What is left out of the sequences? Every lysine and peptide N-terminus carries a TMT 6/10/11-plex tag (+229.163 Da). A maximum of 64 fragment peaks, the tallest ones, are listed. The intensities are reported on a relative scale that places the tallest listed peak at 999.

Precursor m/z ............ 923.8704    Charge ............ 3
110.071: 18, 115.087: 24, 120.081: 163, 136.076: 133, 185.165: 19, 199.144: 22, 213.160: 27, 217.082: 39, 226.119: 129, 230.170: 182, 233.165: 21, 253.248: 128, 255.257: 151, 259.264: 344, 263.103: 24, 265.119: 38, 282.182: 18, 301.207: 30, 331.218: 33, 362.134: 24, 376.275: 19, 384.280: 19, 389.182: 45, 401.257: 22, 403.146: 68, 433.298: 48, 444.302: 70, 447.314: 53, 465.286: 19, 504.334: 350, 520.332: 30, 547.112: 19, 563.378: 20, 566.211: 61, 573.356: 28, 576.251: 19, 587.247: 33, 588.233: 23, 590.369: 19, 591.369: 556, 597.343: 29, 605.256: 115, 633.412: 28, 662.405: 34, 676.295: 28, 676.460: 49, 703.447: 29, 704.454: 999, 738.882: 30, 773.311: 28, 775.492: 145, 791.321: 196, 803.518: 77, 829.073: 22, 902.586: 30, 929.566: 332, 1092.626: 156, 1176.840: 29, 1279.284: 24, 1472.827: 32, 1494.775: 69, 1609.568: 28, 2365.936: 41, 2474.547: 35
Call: TLFLPQYTDADFILVVLSGKA
Confidence in the match: 50%
Other candidates: TIFLPQYTDADFILVVLSGKA (50%)
Observed mass: 2768.589 Da
Marked peaks for the leading candidate: 120.081 (imm. F); 136.076 (imm. Y); 185.165 (int(LV-CO)); 199.144 (int(VV)); 213.160 (int(LV)); 217.082 (int(TD)); 226.119 (int(PQ)); 230.170 (cleaved tag); 263.103 (int(DF)); 265.119 (int(YT)); 331.218 (b1); 389.182 (int(PQY)); 403.146 (int(TDAD)); 444.302 (b2); 447.314 (y2); 504.334 (y3); 563.378 (a3); 573.356 (b3-H2O); 591.369 (b3); 605.256 (int(PQYTD)); 676.295 (int(PQYTDA)); 676.460 (a4); 704.454 (b4); 803.518 (y6); 902.586 (y7); 929.566 (b6); 1092.626 (b7); 1494.775 (b11)

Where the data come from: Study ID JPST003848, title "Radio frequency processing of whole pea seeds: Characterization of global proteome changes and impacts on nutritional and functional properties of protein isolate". Origin (species): Lathyrus oleraceus subsp. oleraceus. The sample: material: seed protein isolate. The digest was prepared with trypsin. MS/MS acquired on Q Exactive.